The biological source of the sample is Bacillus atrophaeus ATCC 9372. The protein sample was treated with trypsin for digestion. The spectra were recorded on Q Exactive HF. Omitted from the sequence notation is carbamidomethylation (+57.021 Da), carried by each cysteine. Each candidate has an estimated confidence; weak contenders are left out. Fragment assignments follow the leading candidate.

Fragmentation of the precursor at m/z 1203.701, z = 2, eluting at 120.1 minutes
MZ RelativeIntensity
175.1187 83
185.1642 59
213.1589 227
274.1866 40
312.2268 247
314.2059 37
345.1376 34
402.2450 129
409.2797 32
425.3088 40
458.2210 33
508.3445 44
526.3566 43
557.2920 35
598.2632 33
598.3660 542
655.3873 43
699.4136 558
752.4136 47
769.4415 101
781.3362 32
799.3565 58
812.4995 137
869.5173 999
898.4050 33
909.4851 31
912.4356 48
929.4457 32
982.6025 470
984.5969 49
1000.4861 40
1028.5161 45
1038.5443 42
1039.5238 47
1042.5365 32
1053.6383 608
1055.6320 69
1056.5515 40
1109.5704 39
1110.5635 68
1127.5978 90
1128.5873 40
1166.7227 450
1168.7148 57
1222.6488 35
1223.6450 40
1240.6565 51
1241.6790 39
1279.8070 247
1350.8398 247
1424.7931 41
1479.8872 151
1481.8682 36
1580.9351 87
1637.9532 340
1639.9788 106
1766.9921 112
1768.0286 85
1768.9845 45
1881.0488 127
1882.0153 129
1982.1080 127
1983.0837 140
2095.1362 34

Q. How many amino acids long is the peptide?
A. Length: 24 residues.

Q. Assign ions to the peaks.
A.
ion	m/z
y1	175.1187
a2	185.1642
b2	213.1589
y2	274.1866
b3	312.2268
int. VLT	314.2059
int. TNE	345.1376
y4	402.2450
b4	425.3088
int. LTNE	458.2210
b5-H2O	508.3445
b5	526.3566
y6	598.3660
y7	699.4136
b7-NH3	752.4136
b7	769.4415
y8	812.4995
y9	869.5173
y10	982.6025
b10-H2O	1038.5443
b10-NH3	1039.5238
y11	1053.6383
b10	1056.5515
b11-H2O	1109.5704
b11-NH3	1110.5635
b11	1127.5978
y12	1166.7227
b12-NH3	1223.6450
y13	1279.8070
y14	1350.8398
b14	1424.7931
y15	1479.8872
y16	1580.9351
y17	1637.9532
y18	1766.9921
y19	1881.0488

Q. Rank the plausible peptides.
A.
#1 IVVLTNEGTEALLALGITPVGAVR (prob. 99%)

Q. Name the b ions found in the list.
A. b2, b3, b4, b5, b7, b10, b11 and b14.

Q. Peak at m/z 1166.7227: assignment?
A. m/z: 1166.7227 | Ion: y12 | Description: the last 12 residues (LALGITPVGAVR), charge 1+

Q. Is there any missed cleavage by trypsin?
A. Zero missed sites.

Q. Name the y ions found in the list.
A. y1, y2, y4, y6, y7, y8, y9, y10, y11, y12, y13, y14, y15, y16, y17, y18 and y19.